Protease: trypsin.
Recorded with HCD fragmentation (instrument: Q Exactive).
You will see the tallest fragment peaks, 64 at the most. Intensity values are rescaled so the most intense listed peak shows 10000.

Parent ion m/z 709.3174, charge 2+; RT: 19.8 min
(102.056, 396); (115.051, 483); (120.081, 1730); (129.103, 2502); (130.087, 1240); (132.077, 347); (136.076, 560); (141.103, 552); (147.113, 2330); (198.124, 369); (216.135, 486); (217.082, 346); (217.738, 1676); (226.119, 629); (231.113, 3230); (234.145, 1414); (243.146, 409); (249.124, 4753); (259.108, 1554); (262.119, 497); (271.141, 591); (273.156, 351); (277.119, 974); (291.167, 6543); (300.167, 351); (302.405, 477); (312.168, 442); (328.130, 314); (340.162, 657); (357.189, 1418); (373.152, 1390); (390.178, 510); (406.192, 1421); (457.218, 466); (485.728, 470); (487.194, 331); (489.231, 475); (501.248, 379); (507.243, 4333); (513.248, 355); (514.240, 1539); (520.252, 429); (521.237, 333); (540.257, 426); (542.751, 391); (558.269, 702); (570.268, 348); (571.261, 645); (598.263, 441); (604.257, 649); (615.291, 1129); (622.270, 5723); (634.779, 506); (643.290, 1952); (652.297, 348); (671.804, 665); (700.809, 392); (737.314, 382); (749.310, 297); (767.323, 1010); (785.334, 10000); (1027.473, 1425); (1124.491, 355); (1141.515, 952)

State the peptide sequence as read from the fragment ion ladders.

Since the precursor at m/z 709.3174 has charge 2+, its neutral mass is 1416.620 Da.

y series, C-terminal residue first, counted from water plus a proton (19.018):
y1 147.113: +128.095 = K
y2 234.145: +87.032 = S
y3 291.167: +57.022 = G
y4 406.192: +115.025 = D
y5 507.243: +101.051 = T
y6 622.270: +115.027 = D
y7 785.334: +163.064 = Y
y 1027.473: +242.139 = perhaps E + L/I, or K + N (order unknown)
y 1141.515: +114.042 = N
Beyond the last y ion, up to the whole peptide (MH+): 276.11 = perhaps E + F (order unknown)

These singly charged ions give only part of the sequence: [276.11 Da]N[242.139 Da]YDTDGSK.

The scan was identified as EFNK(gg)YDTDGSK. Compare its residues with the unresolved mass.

276.11 = EF (calculated 276.111)
242.139 = K(gg) (calculated 242.138)
The peptide's calculated mass is 1416.616 Da.

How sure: 99%
Interpreted peaks:
102.056 a1
120.081 F immonium
129.103 y1-H2O
130.087 y1-NH3
136.076 Y immonium
147.113 y1
216.135 y2-H2O
217.082 internal DT
234.145 y2
249.124 a2
259.108 b2-H2O
262.119 internal FN
273.156 y3-H2O
277.119 b2
291.167 y3
357.189 internal NK(gg)
373.152 b3-H2O
406.192 y4
489.231 y5-H2O
507.243 y5
514.240 y8++
520.252 internal NK(gg)Y
521.237 internal K(gg)YD
571.261 y9++
604.257 y6-H2O
615.291 b4-H2O
622.270 y6
700.809 parent-NH3++
767.323 y7-H2O
785.334 y7
1027.473 y8
1124.491 y9-NH3
1141.515 y9